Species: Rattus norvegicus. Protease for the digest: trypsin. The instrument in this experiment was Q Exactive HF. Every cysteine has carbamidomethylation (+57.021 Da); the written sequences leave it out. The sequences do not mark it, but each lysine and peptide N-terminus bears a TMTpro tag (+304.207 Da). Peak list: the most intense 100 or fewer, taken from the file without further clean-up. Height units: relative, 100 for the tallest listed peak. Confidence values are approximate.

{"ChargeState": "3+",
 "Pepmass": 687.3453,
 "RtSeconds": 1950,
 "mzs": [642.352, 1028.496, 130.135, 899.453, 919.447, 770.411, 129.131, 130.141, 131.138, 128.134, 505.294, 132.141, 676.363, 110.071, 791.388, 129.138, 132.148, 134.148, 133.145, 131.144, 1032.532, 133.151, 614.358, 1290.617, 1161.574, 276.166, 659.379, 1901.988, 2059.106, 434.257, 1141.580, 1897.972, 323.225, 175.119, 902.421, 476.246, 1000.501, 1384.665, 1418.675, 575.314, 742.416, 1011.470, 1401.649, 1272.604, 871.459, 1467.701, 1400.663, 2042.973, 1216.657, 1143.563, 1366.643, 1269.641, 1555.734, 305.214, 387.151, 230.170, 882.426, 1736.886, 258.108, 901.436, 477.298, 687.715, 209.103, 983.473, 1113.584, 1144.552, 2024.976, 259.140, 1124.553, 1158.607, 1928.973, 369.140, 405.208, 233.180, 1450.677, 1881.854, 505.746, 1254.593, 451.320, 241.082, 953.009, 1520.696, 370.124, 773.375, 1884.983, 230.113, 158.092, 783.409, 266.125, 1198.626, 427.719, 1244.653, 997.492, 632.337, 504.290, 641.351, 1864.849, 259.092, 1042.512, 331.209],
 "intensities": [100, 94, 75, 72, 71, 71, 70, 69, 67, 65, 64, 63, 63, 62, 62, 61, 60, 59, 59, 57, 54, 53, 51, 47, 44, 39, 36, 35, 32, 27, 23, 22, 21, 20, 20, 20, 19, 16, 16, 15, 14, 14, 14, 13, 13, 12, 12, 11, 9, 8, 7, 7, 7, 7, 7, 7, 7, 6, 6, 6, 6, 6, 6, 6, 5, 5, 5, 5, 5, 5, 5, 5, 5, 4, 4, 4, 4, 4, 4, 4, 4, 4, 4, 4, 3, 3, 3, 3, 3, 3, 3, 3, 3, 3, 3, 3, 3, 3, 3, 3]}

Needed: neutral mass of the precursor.
2059.014 Da [(m/z − 1.00728) × 3].

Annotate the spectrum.
y1 at 175.119, y2 at 276.166, y3 at 405.208, y4 at 476.246, y5 at 575.314, y6 at 676.363, y7 at 791.388, y8 at 919.447, y9 at 1032.532, y10 at 1161.574, y11 at 1290.617, y12 at 1418.675, y13 at 1555.734, b1 at 434.257, b2 at 505.294, b3 at 642.352, b4 at 770.411, b5 at 899.453, b6 at 1028.496, b7 at 1141.580, b8 at 1269.641, b9 at 1384.665, y1-NH3 at 158.092, y2-NH3 at 259.140, y4-NH3^2 at 230.113, y7-H2O at 773.375, y8-H2O at 901.436, y8-NH3 at 902.421, y10-H2O at 1143.563, y10-NH3 at 1144.552, y11-H2O at 1272.604, y12-H2O at 1400.663, y12-NH3 at 1401.649, b5-NH3 at 882.426, b6-NH3 at 1011.470, b6-H2O^2 at 505.746, b7-NH3 at 1124.553, b9-H2O at 1366.643, b10-H2O at 1467.701, a2 at 477.298, a3 at 614.358, a4 at 742.416, a5 at 871.459, a6 at 1000.501, a7 at 1113.584, AH internal at 209.103, EE-H2O internal at 241.082, QE internal at 258.108, EE internal at 259.092, HQ internal at 266.125, QEE-H2O internal at 369.140, QEE internal at 387.151, immonium H at 110.071, tag ion at 305.214, tag reporter at 128.134, tag reporter at 129.131, tag reporter at 129.138, tag reporter at 130.135, tag reporter at 130.141, tag reporter at 131.138, tag reporter at 131.144, tag reporter at 132.141, tag reporter at 132.148, tag reporter at 133.145, tag reporter at 133.151, tag reporter at 134.148

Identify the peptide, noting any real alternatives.
1) EAHQEELQDTVAETR, probability 99%

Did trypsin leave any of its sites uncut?
No, none.

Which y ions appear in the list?
y1, y2, y3, y4, y5, y6, y7, y8, y9, y10, y11, y12 and y13.